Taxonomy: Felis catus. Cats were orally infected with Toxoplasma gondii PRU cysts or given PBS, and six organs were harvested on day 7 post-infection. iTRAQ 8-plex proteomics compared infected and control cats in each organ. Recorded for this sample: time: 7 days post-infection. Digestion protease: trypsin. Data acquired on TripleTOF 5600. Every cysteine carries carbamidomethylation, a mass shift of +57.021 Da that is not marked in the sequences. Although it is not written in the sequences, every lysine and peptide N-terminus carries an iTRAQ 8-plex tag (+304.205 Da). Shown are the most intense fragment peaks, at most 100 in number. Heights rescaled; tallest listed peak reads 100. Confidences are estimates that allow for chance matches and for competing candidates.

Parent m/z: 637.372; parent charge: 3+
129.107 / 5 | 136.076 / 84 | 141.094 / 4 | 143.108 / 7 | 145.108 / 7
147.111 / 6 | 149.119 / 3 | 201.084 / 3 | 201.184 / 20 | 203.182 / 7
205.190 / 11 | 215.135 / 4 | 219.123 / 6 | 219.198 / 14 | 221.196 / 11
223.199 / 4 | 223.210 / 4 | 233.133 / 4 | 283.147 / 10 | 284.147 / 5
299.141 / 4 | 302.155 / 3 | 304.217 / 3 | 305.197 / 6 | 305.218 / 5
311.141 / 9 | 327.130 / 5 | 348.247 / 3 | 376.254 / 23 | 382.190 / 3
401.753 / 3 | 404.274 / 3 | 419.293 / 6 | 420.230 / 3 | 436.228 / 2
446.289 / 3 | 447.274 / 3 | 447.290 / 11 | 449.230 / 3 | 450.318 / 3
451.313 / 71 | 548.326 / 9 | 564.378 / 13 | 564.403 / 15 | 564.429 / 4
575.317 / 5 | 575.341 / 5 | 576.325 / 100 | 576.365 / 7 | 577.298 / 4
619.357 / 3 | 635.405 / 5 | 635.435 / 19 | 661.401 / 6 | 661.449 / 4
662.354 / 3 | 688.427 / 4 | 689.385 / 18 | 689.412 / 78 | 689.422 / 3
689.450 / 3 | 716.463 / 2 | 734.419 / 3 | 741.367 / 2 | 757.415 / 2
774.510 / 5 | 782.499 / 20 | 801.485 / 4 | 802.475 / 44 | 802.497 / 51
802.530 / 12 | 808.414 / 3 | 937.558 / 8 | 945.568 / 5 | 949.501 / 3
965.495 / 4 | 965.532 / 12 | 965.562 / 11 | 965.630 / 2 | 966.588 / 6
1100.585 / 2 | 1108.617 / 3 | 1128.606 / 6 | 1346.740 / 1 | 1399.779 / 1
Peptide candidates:
  AAEILYYFALK (0.99)
Chemical formula: C79[13C]14H144N18[15N]2O22; Calculated monoisotopic mass: 1909.1174 Da; Share of listed intensity explained: 58%; From protein: Alpha-mannosidase (MAN2A1, A0ABI7Y408); Order taken from the database: none
Peak identities: y1 at 451.313; y2 at 564.403; y3 at 635.435; y4 at 782.499; y5 at 945.568; y6 at 1108.617; b1 at 376.254; b2 at 447.290; b3 at 576.325; b4 at 689.412; b5 at 802.497; b6 at 965.562; b7 at 1128.606; b9 at 1346.740; a2 at 419.293; a3 at 548.326; a6 at 937.558; YF internal at 311.141; imm(Y) at 136.076